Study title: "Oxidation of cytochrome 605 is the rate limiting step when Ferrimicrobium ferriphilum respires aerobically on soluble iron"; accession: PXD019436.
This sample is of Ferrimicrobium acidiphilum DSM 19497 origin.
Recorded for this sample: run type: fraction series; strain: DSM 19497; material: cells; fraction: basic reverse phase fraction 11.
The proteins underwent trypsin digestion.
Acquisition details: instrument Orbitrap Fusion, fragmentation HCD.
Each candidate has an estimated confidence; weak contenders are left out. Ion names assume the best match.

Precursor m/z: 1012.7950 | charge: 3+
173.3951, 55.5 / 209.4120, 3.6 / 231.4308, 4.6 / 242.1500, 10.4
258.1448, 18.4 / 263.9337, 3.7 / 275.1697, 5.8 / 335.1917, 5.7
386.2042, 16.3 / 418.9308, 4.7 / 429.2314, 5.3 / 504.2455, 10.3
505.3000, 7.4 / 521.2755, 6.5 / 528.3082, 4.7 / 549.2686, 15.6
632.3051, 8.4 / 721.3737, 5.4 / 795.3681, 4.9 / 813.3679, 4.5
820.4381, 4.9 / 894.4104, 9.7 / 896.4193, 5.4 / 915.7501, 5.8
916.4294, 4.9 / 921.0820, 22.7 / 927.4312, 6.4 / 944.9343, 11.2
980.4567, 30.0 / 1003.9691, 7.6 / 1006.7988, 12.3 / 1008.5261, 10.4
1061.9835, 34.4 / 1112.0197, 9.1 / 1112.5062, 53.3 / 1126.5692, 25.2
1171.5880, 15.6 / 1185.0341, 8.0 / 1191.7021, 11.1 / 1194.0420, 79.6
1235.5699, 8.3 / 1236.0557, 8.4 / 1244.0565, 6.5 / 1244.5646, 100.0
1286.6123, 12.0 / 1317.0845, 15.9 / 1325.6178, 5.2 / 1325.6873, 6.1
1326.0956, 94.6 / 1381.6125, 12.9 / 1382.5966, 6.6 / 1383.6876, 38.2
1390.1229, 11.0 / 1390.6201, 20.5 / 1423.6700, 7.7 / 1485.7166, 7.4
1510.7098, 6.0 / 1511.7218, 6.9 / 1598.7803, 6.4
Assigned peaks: 335.1917 [y(3) +TSK]; 505.3000 [y(5) +GL]; 721.3737 [y(7) +SE]; 820.4381 [y(8) +V]; 1008.5261 [y(10) +TS]; 1171.5880 [y(11) +Y]; 1286.6123 [y(12) +N(+0.98)]; 1423.6700 [y(13) +H]; 1510.7098 [y(14) +S]; 894.4104 [y(16)++ +NY]; 944.9343 [y(17)++ +T]; 980.4567 [y(18)++ +A]; 1061.9835 [y(19)++ +Y]; 1112.5062 [y(20)++ +T]; 1194.0420 [y(21)++ +Y]; 1244.5646 [y(22)++ +T]; 1326.0956 [y(23)++ +Y]; 1390.1229 [y(24)++ +Q]; 258.1448 [b(3) +SGL]; 386.2042 [b(4) +Q]; 549.2686 [b(5) +Y]; 1185.0341 [y(21)-H2O++]; 1235.5699 [y(22)-H2O++]; 1236.0557 [y(22)-NH3++]; 1317.0845 [y(23)-H2O++]; 1381.6125 [y(24)-NH3++]; 632.3051 [b(6)-H2O]; 795.3681 [b(7)-H2O]; 896.4193 [b(8)-H2O]; 521.2755 [a(5)]; 1006.7988 [prec-H2O+++]; 242.1500 [int LQ]; 1390.6201 [y(24)++ M+1]; 1511.7218 [y(14) M+1]
ID: SGLQYTYTYATNYSHN(+0.98)YTSVSEGLTSK, 0.99
Modified residues: deamidation on N16 | Formula: C134H194N32O49 | Calculated mass: 3035.3672 Da | Precursor error: -1.3 ppm | Share of listed intensity explained: 71% | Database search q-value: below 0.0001 | Neutral mass: 3035.363 Da | Order taken from the database: S1-L3, N12-Y13, T18-S19, S21-E22, G23-L24, T25-K27